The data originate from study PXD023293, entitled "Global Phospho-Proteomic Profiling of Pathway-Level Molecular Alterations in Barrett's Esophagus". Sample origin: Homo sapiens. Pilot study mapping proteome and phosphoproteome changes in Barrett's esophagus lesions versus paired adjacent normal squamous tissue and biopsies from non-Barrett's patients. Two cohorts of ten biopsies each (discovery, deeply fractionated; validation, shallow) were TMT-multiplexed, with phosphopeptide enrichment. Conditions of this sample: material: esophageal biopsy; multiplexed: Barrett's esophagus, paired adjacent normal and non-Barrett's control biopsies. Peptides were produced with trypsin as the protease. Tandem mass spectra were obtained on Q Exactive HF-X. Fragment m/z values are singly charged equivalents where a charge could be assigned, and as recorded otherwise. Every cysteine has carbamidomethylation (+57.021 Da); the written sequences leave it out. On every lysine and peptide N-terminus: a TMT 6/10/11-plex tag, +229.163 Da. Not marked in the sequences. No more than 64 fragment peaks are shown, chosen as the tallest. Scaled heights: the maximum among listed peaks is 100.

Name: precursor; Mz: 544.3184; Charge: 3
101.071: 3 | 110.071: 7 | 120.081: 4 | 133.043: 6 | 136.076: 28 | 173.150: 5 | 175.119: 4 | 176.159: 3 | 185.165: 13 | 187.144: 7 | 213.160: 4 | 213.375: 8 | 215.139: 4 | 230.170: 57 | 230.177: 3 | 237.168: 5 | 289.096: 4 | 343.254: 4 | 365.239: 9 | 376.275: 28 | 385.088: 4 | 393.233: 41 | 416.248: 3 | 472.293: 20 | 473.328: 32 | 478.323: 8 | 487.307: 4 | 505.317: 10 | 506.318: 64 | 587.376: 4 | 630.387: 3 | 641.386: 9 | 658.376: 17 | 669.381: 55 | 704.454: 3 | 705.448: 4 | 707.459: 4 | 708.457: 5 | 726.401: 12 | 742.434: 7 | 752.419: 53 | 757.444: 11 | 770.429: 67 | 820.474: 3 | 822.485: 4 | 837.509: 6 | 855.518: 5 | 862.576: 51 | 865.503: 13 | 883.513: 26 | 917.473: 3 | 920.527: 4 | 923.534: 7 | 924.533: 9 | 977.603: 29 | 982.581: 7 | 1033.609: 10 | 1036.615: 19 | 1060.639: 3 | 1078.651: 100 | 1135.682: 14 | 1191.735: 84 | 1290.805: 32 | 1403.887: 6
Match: LEWVCQIPK
ID confidence: 90%
Modified residues: only the fixed ones
Error: +0.9 ppm
Matched intensity: 18%
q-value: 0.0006
Organism: Homo sapiens
Observed mass: 1629.933 Da
Fragment assignments: 101.071 = immonium Q | 133.043 = immonium C(cam) | 230.170 = cleaved tag | 237.168 = y2++ | 343.254 = b1 | 376.275 = y1 | 472.293 = b2 | 473.328 = y2 | 630.387 = a3 | 658.376 = b3 | 757.444 = b4 | 917.473 = b5